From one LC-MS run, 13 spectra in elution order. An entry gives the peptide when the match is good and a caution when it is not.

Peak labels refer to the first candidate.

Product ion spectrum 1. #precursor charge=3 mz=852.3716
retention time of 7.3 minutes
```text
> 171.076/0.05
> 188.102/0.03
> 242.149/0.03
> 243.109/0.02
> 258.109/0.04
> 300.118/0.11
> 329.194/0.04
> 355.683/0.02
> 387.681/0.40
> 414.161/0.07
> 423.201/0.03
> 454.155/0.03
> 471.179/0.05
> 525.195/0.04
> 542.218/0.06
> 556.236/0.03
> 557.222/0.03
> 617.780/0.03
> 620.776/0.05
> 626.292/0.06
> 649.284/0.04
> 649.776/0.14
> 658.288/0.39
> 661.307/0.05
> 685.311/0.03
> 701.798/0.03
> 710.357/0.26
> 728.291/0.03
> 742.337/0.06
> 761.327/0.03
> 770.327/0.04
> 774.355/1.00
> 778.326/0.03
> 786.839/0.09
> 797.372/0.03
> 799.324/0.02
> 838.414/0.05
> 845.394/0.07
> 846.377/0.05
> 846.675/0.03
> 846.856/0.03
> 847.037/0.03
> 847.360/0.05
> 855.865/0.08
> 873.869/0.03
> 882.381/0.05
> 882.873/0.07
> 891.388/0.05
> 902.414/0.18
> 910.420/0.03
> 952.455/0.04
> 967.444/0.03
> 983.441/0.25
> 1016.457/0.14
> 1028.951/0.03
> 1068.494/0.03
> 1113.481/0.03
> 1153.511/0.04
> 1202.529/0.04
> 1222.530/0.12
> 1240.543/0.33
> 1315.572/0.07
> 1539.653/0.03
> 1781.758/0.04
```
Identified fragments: {"329.19": "y3", "661.31": "y6", "774.36": "y7", "387.68": "y7^2", "845.39": "y8", "423.20": "y8^2", "902.41": "y9", "1016.46": "y10", "1202.53": "y12", "1315.57": "y13", "658.29": "y13^2", "701.80": "y14^2", "786.84": "y16^2", "1028.95": "y21^2", "556.24": "b7", "797.37": "b9", "983.44": "b11", "1153.51": "b13", "1240.54": "b14", "620.78": "b14^2", "1539.65": "b17", "770.33": "b17^2", "855.87": "b19^2", "1781.76": "b20", "891.39": "b20^2", "710.36": "y7-64", "355.68": "y7-64^2", "838.41": "y9-64", "952.46": "y10-64", "626.29": "y13-64^2", "649.28": "y13-18^2", "649.78": "y13-17^2", "778.33": "y16-17^2", "1222.53": "b14-18", "761.33": "b17-18^2", "846.86": "b19-18^2", "882.38": "b20-18^2", "882.87": "b20-17^2", "846.38": "p-18^3", "171.08": "internal GP(ox)", "242.15": "internal P(ox)K", "243.11": "internal NGA", "258.11": "internal P(ox)GS", "300.12": "internal GEP(ox)", "414.16": "internal P(ox)GEN", "542.22": "internal P(ox)GENGA", "557.22": "internal P(ox)GSP(ox)GE", "847.36": "b19-18^2+i"}
Peptide candidates:
* GDTGPAGP(ox)KGEP(ox)GSP(ox)GENGAP(ox)GQM(ox)GPR 70%

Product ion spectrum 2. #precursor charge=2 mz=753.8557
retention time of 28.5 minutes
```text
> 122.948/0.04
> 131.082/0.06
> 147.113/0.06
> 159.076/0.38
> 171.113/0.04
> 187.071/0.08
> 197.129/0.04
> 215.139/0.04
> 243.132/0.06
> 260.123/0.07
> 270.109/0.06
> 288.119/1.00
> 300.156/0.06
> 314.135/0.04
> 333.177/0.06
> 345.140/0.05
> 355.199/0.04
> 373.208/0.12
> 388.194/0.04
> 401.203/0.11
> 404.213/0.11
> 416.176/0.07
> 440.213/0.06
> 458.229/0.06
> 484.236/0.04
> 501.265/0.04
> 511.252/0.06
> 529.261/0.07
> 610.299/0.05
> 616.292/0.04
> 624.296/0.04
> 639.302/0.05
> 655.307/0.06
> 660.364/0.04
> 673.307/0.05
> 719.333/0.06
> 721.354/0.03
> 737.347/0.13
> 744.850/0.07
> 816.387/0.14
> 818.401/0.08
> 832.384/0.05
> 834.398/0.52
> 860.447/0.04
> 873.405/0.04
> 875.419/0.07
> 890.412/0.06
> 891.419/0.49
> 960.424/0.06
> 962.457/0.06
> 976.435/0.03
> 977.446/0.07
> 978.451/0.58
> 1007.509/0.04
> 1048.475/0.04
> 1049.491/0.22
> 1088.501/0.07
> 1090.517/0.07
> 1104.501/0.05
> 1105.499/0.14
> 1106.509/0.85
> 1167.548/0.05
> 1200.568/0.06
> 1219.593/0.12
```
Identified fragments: none made
Peptide candidates: unknown

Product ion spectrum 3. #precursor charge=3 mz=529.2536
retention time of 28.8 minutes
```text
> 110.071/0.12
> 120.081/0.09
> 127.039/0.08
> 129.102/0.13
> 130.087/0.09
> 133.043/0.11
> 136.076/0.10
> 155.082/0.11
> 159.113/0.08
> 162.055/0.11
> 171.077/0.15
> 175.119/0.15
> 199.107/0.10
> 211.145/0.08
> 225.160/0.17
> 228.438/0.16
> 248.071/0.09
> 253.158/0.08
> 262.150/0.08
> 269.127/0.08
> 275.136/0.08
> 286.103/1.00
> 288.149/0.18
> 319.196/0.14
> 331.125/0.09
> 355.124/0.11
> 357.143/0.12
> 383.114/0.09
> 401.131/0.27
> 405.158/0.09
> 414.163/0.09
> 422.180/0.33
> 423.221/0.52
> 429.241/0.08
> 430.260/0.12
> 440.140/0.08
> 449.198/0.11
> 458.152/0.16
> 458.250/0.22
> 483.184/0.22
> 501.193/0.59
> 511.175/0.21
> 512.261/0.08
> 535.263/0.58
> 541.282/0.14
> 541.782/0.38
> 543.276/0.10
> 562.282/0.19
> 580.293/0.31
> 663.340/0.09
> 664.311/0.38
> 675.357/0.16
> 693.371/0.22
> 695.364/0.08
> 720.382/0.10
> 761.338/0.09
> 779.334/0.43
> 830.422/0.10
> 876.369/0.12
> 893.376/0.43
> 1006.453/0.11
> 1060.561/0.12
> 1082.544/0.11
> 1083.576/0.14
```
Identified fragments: {"175.12": "y1", "262.15": "y2", "422.18": "y3", "535.26": "y4", "664.31": "y5", "779.33": "y6", "893.38": "y7", "1006.45": "y8", "580.29": "b4", "693.37": "b5", "405.16": "y3-17", "449.20": "b3-18", "562.28": "b4-18", "675.36": "b5-18", "133.04": "imm C(cam)", "136.08": "imm Y"}
Peptide candidates:
* RM(ox)YIINN(deam)EIC(cam)SR 98%
Mods: oxidation on M2, deamidation on N7 and carbamidomethylation on C10
Theoretical neutral mass: 1584.7388 Da

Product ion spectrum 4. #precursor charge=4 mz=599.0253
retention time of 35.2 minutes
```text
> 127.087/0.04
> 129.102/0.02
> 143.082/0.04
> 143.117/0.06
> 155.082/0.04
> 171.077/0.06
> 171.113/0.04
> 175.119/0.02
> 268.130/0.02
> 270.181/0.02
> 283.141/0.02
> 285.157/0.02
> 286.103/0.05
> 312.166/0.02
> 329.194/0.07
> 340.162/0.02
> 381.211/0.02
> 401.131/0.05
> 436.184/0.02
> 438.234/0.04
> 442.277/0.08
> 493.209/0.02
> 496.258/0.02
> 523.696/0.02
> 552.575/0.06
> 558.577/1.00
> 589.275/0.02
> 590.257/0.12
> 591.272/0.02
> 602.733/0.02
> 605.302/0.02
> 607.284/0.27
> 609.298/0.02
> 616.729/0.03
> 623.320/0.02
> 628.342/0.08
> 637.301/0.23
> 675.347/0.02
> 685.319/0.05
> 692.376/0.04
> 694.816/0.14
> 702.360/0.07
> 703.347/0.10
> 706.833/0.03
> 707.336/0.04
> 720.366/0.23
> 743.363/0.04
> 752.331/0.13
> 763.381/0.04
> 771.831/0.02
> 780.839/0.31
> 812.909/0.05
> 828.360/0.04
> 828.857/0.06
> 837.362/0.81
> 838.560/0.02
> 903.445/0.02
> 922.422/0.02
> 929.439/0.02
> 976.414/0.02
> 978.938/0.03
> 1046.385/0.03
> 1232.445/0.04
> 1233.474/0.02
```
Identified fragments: {"175.12": "y1", "329.19": "y3", "442.28": "y4", "628.34": "y6", "743.36": "y7", "929.44": "y9", "637.30": "y12^2", "694.82": "y13^2", "752.33": "y14^2", "780.84": "y15^2", "837.36": "y16^2", "558.58": "y16^3", "922.42": "y18^2", "978.94": "y19^2", "685.32": "y20^3", "155.08": "b2", "283.14": "b3", "340.16": "b4", "607.28": "b7", "720.37": "b8", "976.41": "b20^2", "312.17": "y3-17", "771.83": "y15-18^2", "828.36": "y16-18^2", "828.86": "y16-17^2", "589.28": "b7-18", "590.26": "b7-17", "702.36": "b8-18", "703.35": "b8-17", "127.09": "a2", "692.38": "a8", "143.08": "internal P(ox)G-28", "143.12": "internal GL-28", "171.08": "internal P(ox)G", "171.11": "internal GL", "268.13": "internal GPP(ox)", "286.10": "internal P(ox)GD", "381.21": "internal PP(ox)GL", "401.13": "internal P(ox)GDD"}
Peptide candidates:
* GPQGPP(ox)GLP(ox)GDDGMRGEDGEIGPR 85%
Mods: oxidation on P6 and oxidation on P9
Theoretical neutral mass: 2392.0714 Da

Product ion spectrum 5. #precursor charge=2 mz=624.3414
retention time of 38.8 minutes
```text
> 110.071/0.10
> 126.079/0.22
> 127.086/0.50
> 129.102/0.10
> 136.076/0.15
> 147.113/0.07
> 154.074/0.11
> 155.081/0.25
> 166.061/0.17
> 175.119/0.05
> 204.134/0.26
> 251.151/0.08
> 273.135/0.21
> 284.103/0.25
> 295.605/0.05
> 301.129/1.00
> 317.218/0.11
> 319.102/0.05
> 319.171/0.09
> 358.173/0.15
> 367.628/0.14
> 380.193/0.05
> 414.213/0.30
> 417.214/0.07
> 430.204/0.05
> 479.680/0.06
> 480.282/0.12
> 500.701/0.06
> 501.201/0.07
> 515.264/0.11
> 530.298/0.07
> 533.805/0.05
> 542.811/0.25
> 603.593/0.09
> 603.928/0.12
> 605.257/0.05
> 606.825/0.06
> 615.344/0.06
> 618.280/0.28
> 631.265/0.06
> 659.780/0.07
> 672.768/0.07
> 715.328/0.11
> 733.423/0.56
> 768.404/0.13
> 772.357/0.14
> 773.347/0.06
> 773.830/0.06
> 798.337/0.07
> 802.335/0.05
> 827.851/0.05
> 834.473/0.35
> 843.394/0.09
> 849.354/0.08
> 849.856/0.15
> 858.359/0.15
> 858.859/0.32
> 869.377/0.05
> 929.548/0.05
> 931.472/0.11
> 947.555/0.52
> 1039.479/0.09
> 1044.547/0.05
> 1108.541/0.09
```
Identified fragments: {"147.11": "y1", "204.13": "y2", "317.22": "y3", "480.28": "y4", "733.42": "y7", "834.47": "y8", "947.56": "y9", "542.81": "y10^2", "301.13": "b2", "414.21": "b3", "515.26": "b4", "768.40": "b7", "931.47": "b8", "1044.55": "b9", "129.10": "y1-18", "929.55": "y9-18", "533.81": "y10-18^2", "273.14": "a2", "127.09": "internal PG-28", "155.08": "internal PG", "251.15": "internal HL", "417.21": "internal PGVY", "530.30": "internal PGVYI", "110.07": "imm H", "136.08": "imm Y"}
Peptide candidates:
* YHLTPGVYIGK 99%
Mods: none
Theoretical neutral mass: 1246.6710 Da

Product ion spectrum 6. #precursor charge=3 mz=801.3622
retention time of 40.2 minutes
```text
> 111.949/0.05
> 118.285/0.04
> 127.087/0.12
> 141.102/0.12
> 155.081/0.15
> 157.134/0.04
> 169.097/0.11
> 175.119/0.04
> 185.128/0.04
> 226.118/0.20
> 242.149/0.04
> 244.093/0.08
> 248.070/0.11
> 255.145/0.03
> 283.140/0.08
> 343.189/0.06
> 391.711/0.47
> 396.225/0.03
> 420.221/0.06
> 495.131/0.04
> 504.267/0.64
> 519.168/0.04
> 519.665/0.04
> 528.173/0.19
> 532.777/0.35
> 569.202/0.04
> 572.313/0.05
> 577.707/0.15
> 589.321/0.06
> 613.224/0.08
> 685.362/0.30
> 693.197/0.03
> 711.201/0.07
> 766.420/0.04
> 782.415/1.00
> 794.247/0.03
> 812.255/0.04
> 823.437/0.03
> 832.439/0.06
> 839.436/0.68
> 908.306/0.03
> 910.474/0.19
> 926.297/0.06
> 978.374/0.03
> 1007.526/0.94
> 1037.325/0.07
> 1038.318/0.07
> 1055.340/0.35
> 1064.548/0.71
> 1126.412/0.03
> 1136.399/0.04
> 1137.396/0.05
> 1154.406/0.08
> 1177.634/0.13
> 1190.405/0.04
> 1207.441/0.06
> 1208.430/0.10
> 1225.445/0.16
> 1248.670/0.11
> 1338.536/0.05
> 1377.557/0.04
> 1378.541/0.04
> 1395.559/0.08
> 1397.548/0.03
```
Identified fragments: {"175.12": "y1", "572.31": "y6", "685.36": "y7", "782.42": "y8", "391.71": "y8^2", "839.44": "y9", "420.22": "y9^2", "910.47": "y10", "1007.53": "y11", "504.27": "y11^2", "1064.55": "y12", "532.78": "y12^2", "1177.63": "y13", "589.32": "y13^2", "1248.67": "y14", "248.07": "b2", "495.13": "b4", "711.20": "b6", "812.26": "b7", "926.30": "b8", "1055.34": "b9", "1154.41": "b10", "1225.45": "b11", "1338.54": "b12", "1395.56": "b13", "693.20": "b6-18", "794.25": "b7-18", "1037.33": "b9-18", "1038.32": "b9-17", "1136.40": "b10-18", "1207.44": "b11-18", "1126.41": "a10", "127.09": "internal GP-28", "141.10": "internal PA-28", "155.08": "internal GP", "157.13": "internal AL-28", "169.10": "internal PA", "185.13": "internal AL", "226.12": "internal GPA", "242.15": "internal ALG", "244.09": "internal NE", "283.14": "internal GPAG", "1137.40": "b10-18+i"}
Peptide candidates:
* SC(cam)SC(cam)SETNEVALGPAGPP(ox)GGP(ox)GLR 75%

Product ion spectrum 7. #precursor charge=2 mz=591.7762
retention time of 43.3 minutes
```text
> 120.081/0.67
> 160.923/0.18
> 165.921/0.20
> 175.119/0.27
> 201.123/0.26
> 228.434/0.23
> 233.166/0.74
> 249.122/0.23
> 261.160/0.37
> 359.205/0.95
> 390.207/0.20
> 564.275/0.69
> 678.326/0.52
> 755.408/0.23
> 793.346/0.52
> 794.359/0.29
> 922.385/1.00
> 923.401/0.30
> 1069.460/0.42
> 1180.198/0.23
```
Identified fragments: {"175.12": "y1", "359.21": "y3", "678.33": "y6", "793.35": "y7", "922.39": "y8", "1069.46": "y9", "261.16": "b2", "390.21": "b3", "233.17": "a2", "120.08": "imm F"}
Peptide candidates:
* IFEN(deam)GFDPSR 99%
Mods: deamidation on N4
Theoretical neutral mass: 1181.5353 Da

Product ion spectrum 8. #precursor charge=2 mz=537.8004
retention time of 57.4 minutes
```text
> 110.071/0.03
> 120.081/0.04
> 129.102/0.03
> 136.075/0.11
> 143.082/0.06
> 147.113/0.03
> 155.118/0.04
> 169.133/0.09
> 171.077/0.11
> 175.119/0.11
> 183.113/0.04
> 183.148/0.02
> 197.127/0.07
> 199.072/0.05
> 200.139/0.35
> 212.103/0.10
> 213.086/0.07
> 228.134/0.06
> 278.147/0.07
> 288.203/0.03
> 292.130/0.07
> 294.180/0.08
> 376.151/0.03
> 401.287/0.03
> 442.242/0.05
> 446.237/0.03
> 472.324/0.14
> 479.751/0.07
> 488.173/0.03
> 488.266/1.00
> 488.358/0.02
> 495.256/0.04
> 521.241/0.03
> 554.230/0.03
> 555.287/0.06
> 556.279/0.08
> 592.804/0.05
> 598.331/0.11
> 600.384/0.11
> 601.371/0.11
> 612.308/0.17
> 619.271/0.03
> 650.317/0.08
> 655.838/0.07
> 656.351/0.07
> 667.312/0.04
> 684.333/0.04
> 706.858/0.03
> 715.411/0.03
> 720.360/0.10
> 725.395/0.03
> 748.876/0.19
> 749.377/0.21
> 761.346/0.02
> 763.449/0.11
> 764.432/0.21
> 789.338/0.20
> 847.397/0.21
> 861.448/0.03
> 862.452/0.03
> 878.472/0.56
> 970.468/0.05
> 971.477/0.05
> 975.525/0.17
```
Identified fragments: {"175.12": "y1", "288.20": "y2", "401.29": "y3", "472.32": "y4", "600.38": "y5", "763.45": "y6", "878.47": "y7", "975.53": "y8", "488.27": "y8^2", "197.13": "b2", "861.45": "y7-17", "479.75": "y8-17^2", "169.13": "a2", "213.09": "internal PN(deam)", "292.13": "internal YQ", "376.15": "internal PN(deam)Y", "136.08": "imm Y", "862.45": "y7-17+i"}
Peptide candidates:
* VPN(deam)YQALLR 75%
* VPNYQ(deam)ALLR 25%
Same sequence; the site is what is uncertain.

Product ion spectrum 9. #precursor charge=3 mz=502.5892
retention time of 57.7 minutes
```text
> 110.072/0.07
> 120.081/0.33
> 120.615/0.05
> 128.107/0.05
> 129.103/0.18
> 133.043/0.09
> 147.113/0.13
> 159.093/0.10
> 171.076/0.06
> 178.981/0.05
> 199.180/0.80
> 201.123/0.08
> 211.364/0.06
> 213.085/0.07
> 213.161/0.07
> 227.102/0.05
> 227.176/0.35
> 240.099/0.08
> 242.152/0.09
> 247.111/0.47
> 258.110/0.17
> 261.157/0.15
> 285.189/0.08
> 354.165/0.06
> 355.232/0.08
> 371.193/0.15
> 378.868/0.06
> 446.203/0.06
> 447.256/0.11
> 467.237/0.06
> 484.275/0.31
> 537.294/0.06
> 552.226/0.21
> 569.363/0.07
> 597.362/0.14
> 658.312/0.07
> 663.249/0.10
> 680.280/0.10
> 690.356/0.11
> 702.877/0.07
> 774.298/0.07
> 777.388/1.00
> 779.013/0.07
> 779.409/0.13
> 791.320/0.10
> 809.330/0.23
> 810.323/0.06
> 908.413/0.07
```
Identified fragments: {"147.11": "y1", "261.16": "y2", "552.23": "y4", "680.28": "y5", "809.33": "y6", "908.41": "y7", "227.18": "b2", "355.23": "b3", "484.28": "b4", "597.36": "b5", "129.10": "y1-18", "663.25": "y5-17", "791.32": "y6-18", "199.18": "a2", "569.36": "a5", "371.19": "internal LQE", "133.04": "imm C(cam)"}
Peptide candidates:
* LLQEIVEQC(cam)MNK selected as M+1 99%
Mods: carbamidomethylation on C9
Theoretical neutral mass: 1503.7425 Da

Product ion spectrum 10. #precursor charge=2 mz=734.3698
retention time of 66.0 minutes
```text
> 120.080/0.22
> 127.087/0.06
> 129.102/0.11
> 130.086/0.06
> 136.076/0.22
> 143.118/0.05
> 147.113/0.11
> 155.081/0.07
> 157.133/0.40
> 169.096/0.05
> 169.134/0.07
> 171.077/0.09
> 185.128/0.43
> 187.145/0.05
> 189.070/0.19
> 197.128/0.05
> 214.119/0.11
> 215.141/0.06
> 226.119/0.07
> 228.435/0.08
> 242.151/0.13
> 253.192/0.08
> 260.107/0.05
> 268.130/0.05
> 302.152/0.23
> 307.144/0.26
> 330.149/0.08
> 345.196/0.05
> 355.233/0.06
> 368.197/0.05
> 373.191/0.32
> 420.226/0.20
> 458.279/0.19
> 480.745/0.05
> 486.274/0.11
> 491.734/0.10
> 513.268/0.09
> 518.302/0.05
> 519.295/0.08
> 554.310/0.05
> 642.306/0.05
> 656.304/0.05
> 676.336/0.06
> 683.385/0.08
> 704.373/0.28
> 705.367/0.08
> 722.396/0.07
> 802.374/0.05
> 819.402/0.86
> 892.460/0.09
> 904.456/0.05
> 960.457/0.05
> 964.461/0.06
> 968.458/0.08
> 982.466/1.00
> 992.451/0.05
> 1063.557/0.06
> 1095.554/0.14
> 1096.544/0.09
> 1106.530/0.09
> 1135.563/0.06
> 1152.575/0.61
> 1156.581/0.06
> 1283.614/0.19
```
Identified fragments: {"147.11": "y1", "307.14": "y2", "420.23": "y3", "519.30": "y4", "704.37": "y6", "819.40": "y7", "982.47": "y8", "491.73": "y8^2", "1095.55": "y9", "1152.58": "y10", "1283.61": "y11", "642.31": "y11^2", "185.13": "b2", "373.19": "b4", "486.27": "b5", "129.10": "y1-18", "130.09": "y1-17", "802.37": "y7-17", "157.13": "a2", "345.20": "a4", "458.28": "a5", "189.07": "internal MG", "302.15": "internal LMG", "136.08": "imm Y"}
Peptide candidates:
* ALMGLYN(deam)GQVLC(cam)K 98%
Mods: deamidation on N7 and carbamidomethylation on C12
Theoretical neutral mass: 1466.7262 Da

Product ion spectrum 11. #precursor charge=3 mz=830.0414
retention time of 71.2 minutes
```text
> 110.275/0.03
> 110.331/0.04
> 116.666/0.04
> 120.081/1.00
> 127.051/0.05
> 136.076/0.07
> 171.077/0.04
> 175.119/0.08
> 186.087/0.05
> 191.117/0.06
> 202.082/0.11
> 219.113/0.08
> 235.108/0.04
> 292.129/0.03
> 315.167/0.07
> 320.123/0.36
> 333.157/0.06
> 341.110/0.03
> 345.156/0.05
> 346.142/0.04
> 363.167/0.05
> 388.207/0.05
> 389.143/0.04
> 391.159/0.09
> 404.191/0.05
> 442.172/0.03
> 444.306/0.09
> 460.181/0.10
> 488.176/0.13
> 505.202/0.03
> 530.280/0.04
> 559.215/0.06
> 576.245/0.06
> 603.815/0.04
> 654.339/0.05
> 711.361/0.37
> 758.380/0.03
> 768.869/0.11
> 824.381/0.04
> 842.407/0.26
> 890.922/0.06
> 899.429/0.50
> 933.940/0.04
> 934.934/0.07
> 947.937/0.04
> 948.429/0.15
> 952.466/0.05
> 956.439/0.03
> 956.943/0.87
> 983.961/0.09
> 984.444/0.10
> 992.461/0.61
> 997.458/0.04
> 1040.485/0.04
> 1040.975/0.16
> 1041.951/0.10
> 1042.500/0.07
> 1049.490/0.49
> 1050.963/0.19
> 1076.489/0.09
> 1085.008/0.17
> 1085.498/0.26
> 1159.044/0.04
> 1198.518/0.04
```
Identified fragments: {"175.12": "y1", "444.31": "y3", "388.21": "y6^2", "530.28": "y9^2", "603.82": "y10^2", "654.34": "y11^2", "711.36": "y12^2", "768.87": "y13^2", "842.41": "y14^2", "899.43": "y15^2", "956.94": "y16^2", "992.46": "y17^2", "1049.49": "y18^2", "1085.01": "y19^2", "320.12": "b3", "391.16": "b4", "505.20": "b5", "576.25": "b6", "758.38": "y6-17", "890.92": "y15-17^2", "947.94": "y16-18^2", "948.43": "y16-17^2", "1040.49": "y18-18^2", "1040.98": "y18-17^2", "1076.49": "y19-17^2", "488.18": "b5-17", "559.22": "b6-17", "292.13": "a3", "363.17": "a4", "186.09": "internal AN", "191.12": "internal FA-28", "219.11": "internal FA", "315.17": "internal QVS", "333.16": "internal FAN", "404.19": "internal FANA", "120.08": "imm F"}
Peptide candidates:
* GDFANAN(deam)NFDNTFGQVSEDLRR 95%
Mods: deamidation on N7
Theoretical neutral mass: 2487.1051 Da

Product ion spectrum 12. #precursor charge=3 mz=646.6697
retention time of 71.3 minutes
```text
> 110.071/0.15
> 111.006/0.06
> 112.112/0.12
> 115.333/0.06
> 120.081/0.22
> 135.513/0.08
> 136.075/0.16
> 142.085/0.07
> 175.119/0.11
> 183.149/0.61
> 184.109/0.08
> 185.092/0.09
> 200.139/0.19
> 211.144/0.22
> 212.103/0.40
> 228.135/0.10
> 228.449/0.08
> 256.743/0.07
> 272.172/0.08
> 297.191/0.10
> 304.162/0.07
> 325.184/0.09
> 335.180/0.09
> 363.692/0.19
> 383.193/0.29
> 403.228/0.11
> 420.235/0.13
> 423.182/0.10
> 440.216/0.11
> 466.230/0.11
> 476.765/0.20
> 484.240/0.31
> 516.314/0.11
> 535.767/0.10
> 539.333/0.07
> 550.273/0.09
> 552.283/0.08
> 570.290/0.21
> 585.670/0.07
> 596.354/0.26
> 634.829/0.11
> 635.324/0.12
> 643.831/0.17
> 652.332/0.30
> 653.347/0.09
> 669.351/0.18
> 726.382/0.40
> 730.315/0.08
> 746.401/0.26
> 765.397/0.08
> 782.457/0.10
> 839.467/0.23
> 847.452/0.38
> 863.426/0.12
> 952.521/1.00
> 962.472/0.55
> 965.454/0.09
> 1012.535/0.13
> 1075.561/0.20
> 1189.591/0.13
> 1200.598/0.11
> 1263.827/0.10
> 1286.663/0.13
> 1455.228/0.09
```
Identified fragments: {"175.12": "y1", "304.16": "y2", "403.23": "y3", "516.31": "y4", "746.40": "y6", "847.45": "y7", "962.47": "y8", "1075.56": "y9", "1286.66": "y11", "643.83": "y11^2", "211.14": "b2", "383.19": "b4", "484.24": "b5", "652.33": "b7", "863.43": "b9", "634.83": "y11-18^2", "635.32": "y11-17^2", "466.23": "b5-18", "183.15": "a2", "184.11": "internal PN-28", "200.14": "internal NI-28", "212.10": "internal PN", "228.14": "internal NI", "325.18": "internal PNI", "440.22": "internal PNID"}
Peptide candidates:
* (+26)-ALGDTPAPNIDTTELVER 85%
Mods: an acetaldehyde adduct on the N-terminus
Theoretical neutral mass: 1936.9742 Da

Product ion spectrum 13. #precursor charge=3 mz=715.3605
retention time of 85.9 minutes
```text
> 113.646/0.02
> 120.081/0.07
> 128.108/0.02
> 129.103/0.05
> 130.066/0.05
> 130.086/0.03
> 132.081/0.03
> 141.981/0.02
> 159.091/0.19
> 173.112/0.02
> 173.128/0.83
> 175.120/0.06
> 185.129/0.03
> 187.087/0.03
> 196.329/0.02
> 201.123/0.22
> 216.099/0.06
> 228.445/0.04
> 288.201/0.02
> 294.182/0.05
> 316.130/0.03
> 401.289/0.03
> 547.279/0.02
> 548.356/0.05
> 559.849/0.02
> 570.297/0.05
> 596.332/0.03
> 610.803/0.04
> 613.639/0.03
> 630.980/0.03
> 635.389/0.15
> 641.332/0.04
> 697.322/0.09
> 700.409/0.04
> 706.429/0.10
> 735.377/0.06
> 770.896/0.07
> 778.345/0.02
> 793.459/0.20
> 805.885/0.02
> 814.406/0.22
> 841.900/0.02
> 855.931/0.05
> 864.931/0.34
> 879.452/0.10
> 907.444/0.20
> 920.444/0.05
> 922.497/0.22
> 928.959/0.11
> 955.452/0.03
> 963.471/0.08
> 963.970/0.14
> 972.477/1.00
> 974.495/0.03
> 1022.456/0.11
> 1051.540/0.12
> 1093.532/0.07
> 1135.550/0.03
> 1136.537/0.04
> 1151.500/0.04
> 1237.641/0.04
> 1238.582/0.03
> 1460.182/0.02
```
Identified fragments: none made
Peptide candidates: not identified

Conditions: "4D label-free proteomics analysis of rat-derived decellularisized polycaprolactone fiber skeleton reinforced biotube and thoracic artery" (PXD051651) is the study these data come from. In terms of species, the sample is from Rattus norvegicus. The study profiles the proteins in two decellularized rat-derived scaffolds to judge their capacity to induce vascular regeneration as vascular grafts. It compares a decellularized polycaprolactone fiber skeleton reinforced biotube with decellularized thoracic artery using label-free proteomics. Conditions of this sample: material: decellularized polycaprolactone fiber reinforced biotube. The protease here was trypsin. MS instrument: Orbitrap Fusion | fragmentation: HCD.